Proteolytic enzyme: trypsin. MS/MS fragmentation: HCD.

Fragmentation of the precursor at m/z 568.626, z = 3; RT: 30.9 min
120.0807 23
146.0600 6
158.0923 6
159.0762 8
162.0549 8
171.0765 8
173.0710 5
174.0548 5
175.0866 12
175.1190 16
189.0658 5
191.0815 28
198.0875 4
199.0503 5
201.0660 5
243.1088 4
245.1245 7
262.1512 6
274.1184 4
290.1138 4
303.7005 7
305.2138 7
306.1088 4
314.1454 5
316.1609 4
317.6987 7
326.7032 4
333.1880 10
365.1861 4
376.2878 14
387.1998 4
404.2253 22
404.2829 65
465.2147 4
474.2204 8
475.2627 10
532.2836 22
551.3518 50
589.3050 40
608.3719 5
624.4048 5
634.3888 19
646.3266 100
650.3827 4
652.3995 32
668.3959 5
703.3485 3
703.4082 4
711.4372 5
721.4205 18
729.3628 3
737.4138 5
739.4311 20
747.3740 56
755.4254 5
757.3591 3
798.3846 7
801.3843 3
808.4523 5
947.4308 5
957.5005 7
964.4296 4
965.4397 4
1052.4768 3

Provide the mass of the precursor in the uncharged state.
The value is 1702.856 Da, the product of (m/z − 1.00728) and 3.

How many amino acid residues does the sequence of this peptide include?
14 residues.

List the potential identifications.
1. [TMTpro]-VFTSW[Dioxidation]TGGGAAASR (confidence 90%)

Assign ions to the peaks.
175.1190 y1 | 262.1512 y2 | 333.1880 y3 | 404.2253 y4 | 475.2627 y5 | 532.2836 y6 | 589.3050 y7 | 646.3266 y8 | 747.3740 y9 | 965.4397 y10 | 1052.4768 y11 | 404.2829 b1 | 551.3518 b2 | 652.3995 b3 | 739.4311 b4 | 957.5005 b5 | 158.0923 y1-NH3 | 245.1245 y2-NH3 | 316.1609 y3-NH3 | 387.1998 y4-NH3 | 729.3628 y9-H2O | 365.1861 y9-H2O^2 | 947.4308 y10-H2O | 474.2204 y10-H2O^2 | 634.3888 b3-H2O | 721.4205 b4-H2O | 376.2878 a1 | 624.4048 a3 | 711.4372 a4 | 159.0762 internal TG | 243.1088 internal GGGA | 306.1088 internal SW[Dioxidation] | 120.0807 immonium F | 305.2138 tag ion

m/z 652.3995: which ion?
The ion at m/z 652.3995 is b3, corresponding to the first 3 residues (VFT), charge 1+.

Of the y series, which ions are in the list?
y1, y2, y3, y4, y5, y6, y7, y8, y9, y10 and y11.

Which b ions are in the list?
b1, b2, b3, b4 and b5.